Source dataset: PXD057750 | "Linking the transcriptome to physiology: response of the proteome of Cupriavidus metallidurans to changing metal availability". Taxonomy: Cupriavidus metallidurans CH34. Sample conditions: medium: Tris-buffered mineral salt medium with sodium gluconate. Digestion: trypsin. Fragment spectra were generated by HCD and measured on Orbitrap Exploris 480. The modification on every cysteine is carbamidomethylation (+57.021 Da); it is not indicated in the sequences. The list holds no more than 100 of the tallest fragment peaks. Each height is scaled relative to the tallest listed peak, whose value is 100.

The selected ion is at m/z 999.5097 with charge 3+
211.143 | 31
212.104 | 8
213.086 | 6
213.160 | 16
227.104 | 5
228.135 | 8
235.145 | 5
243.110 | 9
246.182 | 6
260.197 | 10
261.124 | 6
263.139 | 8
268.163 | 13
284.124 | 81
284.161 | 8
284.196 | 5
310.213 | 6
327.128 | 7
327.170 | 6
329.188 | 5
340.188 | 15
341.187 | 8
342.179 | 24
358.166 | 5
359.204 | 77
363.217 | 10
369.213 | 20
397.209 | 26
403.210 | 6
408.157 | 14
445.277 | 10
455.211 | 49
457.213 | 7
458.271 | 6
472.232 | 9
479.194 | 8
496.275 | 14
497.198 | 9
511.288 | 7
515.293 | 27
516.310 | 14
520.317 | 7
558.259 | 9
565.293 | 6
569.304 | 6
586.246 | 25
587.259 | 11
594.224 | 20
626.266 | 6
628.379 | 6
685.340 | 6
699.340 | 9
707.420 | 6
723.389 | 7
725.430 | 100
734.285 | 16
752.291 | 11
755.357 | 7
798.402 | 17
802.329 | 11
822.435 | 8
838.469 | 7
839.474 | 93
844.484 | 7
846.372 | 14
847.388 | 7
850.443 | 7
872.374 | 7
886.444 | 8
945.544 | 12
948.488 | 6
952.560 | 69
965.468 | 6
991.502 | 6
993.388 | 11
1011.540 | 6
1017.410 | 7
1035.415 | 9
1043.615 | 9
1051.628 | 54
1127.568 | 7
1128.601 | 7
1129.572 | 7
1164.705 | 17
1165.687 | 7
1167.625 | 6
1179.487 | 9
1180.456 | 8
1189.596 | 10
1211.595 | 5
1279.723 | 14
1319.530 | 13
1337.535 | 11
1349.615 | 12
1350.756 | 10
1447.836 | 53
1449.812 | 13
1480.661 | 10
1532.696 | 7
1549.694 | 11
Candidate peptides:
- IVPIEDMPYM(ox)ADGTPADIVLNPLGVPSR (0.90)
- IVPIEDM(ox)PYMADGTPADIVLNPLGVPSR (0.05)
Modified residues: oxidation on M10
Backbone bonds with an ion: 15 of 27
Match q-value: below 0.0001
Protein match: DNA-directed RNA polymerase subunit beta (rpoB, Q1LI20)
Species: Cupriavidus metallidurans
Neutral mass: 2995.507 Da
Ions assigned (best match):
ion	m/z
internal-PI	211.143
internal-NP	212.104
b2	213.160
internal-LN	228.135
internal-PY	261.124
internal-PAD	284.124
internal-VPS	284.161
b3	310.213
internal-PIE	340.188
y3-H2O	341.187
y3-NH3	342.179
y3	359.204
y7²⁺	363.217
internal-PADI	397.209
internal-PYM(ox)	408.157
internal-PIED	455.211
y4	458.271
internal-PYM(ox)A	479.194
internal-PADIV	496.275
y5	515.293
internal-PYM(ox)AD	594.224
y6	628.379
y7-H2O	707.420
y7	725.430
b7	798.402
y8-NH3	822.435
y8	839.474
y9	952.560
y10	1051.628
y11	1164.705
y12	1279.723
y13	1350.756
y14	1447.836
b14	1549.694